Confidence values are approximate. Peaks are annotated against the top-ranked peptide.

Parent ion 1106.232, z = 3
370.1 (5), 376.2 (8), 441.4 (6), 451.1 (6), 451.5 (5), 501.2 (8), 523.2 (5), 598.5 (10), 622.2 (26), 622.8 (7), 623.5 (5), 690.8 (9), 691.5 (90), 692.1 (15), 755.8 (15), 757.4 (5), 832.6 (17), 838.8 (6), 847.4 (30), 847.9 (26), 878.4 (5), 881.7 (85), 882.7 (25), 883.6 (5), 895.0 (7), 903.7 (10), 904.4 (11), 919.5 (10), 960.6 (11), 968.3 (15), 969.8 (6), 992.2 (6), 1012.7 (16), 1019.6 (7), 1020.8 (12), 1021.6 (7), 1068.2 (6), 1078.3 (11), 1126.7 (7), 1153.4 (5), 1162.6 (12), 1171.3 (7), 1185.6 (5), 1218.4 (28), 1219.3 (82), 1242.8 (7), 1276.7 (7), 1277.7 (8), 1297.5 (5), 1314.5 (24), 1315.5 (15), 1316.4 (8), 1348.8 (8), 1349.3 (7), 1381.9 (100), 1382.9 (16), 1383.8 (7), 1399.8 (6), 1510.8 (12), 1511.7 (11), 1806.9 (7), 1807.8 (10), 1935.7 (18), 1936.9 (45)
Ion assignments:
451.5  y1
598.5  y2
881.7  y4
441.4  y4^2
1012.7  y5
1126.7  y6
1381.9  y9
1510.8  y10
755.8  y10^2
878.4  y12^2
1020.8  y15^2
1078.3  y16^2
1171.3  y17^2
376.2  b1
523.2  b2
832.6  b5
919.5  b6
1276.7  b9
847.4  b13^2
1806.9  b14
904.4  b14^2
968.3  b15^2
1153.4  b19^2
895.0  b14-18^2
691.5  y9^2 or a4
882.7  y4 13C
1382.9  y9 13C
1511.7  y10 13C
1807.8  b14 13C
Candidates, best first:
1) (tmtpro)-AFVPISGWNGDNMLEPSANMPWFK(tmtpro) - confident, 99%
Molecular formula: C141[13C]14H228N32[15N]4O40S2 | Explained intensity: 55% | Protein match: Elongation factor 1-alpha 1 (Eef1a1, P10126) | Position in protein: 189-212 | Protein's organism: Mus musculus | Order not fixed by the main ion series: V3-I5, G10-N12, P16-A18, P21-W22

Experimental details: The material is from Mus musculus. Sample conditions: material: retina; mixed conditions: nine mouse strains at 4, 12 and 18 months, both sexes, plus pooled carrier channel. Peptides were produced with trypsin as the protease. The fragmentation method was CID, and the measurements were made on Orbitrap Eclipse. Low-resolution MS/MS; allow 0.5 m/z on fragment masses.